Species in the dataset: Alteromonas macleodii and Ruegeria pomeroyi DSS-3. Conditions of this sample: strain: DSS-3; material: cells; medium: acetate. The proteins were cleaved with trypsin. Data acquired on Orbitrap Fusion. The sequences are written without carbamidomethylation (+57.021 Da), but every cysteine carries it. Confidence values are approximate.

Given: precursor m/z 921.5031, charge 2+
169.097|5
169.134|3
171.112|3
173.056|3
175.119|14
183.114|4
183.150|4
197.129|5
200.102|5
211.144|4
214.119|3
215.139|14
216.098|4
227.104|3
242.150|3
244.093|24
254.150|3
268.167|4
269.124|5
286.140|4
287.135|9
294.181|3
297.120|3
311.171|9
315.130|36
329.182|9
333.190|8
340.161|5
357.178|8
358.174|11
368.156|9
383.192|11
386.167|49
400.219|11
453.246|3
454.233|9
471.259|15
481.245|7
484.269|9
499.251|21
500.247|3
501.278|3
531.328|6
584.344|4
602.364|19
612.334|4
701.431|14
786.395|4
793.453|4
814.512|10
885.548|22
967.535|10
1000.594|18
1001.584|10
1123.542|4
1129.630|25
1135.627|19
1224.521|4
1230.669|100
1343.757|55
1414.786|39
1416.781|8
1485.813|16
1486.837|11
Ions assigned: 175.119 y1, 531.328 y5, 602.364 y6, 701.431 y7, 814.512 y8, 885.548 y9, 1000.594 y10, 1129.630 y11, 1230.669 y12, 1343.757 y13, 1414.786 y14, 1485.813 y15, 286.140 b3, 357.178 b4, 499.251 b6, 612.334 b7, 584.344 y6-H2O, 481.245 b6-H2O, 329.182 a4, 471.259 a6, 171.112 internal VA, 173.056 internal DG, 197.129 internal IT-H2O, 200.102 internal GAA, 214.119 internal AAA, 215.139 internal IT, 216.098 internal ASG, 244.093 internal DGA, 315.130 internal DGAA
Match: LDGAAAITEDALVASGLVR
P(correct): 99%
Modified residues: none
Precursor error: +1.2 ppm
Share of listed intensity explained: 66%
Bond coverage: 13 of 18
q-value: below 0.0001
Organism: Ruegeria pomeroyi
Order not shown by the fragments: L1-G3, S15-V18